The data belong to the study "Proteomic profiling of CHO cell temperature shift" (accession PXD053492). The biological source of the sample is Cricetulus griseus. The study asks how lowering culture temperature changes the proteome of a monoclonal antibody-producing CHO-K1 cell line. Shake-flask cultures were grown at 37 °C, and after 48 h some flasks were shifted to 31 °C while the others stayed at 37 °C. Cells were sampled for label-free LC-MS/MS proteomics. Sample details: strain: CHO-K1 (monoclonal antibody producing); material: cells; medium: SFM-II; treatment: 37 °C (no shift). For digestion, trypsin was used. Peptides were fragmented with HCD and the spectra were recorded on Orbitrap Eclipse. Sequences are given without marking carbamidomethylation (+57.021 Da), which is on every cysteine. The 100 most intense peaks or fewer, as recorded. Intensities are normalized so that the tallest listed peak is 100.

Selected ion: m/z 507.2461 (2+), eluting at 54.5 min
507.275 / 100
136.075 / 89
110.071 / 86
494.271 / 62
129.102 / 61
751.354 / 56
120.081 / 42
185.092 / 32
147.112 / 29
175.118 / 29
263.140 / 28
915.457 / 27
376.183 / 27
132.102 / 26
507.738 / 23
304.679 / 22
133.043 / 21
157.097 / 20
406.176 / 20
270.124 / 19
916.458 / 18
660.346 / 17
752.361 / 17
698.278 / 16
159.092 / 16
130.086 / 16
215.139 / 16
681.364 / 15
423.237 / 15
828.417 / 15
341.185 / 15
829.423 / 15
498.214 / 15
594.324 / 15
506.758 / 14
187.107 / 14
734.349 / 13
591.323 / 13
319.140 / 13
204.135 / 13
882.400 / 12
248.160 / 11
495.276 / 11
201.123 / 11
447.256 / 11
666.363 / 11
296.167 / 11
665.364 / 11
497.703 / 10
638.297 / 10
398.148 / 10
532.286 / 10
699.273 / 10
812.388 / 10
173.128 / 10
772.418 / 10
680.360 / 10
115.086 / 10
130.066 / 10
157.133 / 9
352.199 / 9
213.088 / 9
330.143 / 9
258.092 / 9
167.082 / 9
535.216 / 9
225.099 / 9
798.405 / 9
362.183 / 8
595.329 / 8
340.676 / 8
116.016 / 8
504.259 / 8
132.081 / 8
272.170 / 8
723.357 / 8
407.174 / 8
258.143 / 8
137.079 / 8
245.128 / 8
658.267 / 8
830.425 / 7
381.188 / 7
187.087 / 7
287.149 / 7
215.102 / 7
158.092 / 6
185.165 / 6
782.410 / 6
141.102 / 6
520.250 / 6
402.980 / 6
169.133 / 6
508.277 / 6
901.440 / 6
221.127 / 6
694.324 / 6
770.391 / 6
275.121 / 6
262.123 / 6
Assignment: LTHAAPCML, confident, 99%
Formula: C43H72N12O12S2; Calculated mass: 1012.4834 Da; Explained intensity: 26%; Backbone bonds with an ion: 7 of 8; Specificity: one end was not made by the enzyme; Order taken from the database: L1-T2
Ion assignments: imm(H) 110.071 | y1 132.102 | imm(C(cam)) 133.043 | b2 215.139 | y2 263.140 | b6++ 296.167 | b3 352.199 | b7++ 376.183 | int(THAA) 381.188 | b4 423.237 | b5 494.271 | b5 M+1 495.276 | b6 591.323 | a7 723.357 | b7 751.354 | b7 M+1 752.361 | b8 882.400